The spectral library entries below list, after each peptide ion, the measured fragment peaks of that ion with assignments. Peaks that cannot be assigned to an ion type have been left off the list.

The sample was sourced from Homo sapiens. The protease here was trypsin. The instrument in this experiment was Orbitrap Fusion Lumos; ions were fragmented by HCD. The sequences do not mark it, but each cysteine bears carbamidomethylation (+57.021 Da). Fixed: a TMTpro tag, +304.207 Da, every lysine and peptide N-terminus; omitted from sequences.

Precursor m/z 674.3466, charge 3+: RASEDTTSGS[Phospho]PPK
274.689 9 y2++
305.214 10 cleaved tag
323.216 30 y3++
357.727 8 y4-H3PO4++
386.237 8 y5-H3PO4++
432.230 37 b5++
451.319 35 y1
533.277 7 b7++
533.779 7 b7++ isotope
548.372 100 y2
576.793 5 b8++
577.295 6 b8++ isotope
605.304 5 b9++
605.806 6 b9++ isotope
639.815 75 b10-H3PO4++
641.685 60 precursor-H3PO4+++
645.425 59 y3
688.341 9 b11-H3PO4++
688.842 14 b11-H3PO4++ isotope
771.467 8 y5-H3PO4
863.453 14 b5
1060.594 6 y8-H3PO4
1191.587 5 b9-H2O
1278.622 21 b10-H3PO4
Est. probability: 99%

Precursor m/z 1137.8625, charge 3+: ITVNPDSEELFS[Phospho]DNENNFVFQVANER
120.080 6 Imm-F
175.118 15 y1
213.086 8 PD internal
276.133 4 FQ internal
282.107 6 PDS-H2O internal
300.118 4 PDS internal
304.160 8 y2
305.214 5 cleaved tag
346.123 4 SEE internal
375.201 3 VFQ internal
376.160 3 NNF internal
390.303 4 a1
401.177 5 y3-NH3
418.203 19 y3
418.298 27 b1
429.160 4 PDSE internal
489.240 53 y4
519.346 18 b2
558.203 8 PDSEE internal
588.308 30 y5
590.418 4 a3
600.403 8 b3-H2O
618.414 35 b3
699.342 4 y6-NH3
704.462 6 a4
716.366 35 y6
732.456 100 b4
846.409 5 y7-NH3
863.434 84 y7
944.534 25 b6
962.502 38 y8
1031.567 10 b7
1109.570 20 y9
1142.595 4 b8-H2O
1160.609 17 b8
1223.613 18 y10
1271.639 4 b9-H2O
1289.651 32 b9
1337.656 17 y11
1384.721 3 b10-H2O
1402.735 25 b10
1466.697 7 y12
1549.800 7 b11
1580.741 5 y13
1764.792 5 y15-H3PO4
1911.855 6 y16-H3PO4
Est. probability: 99%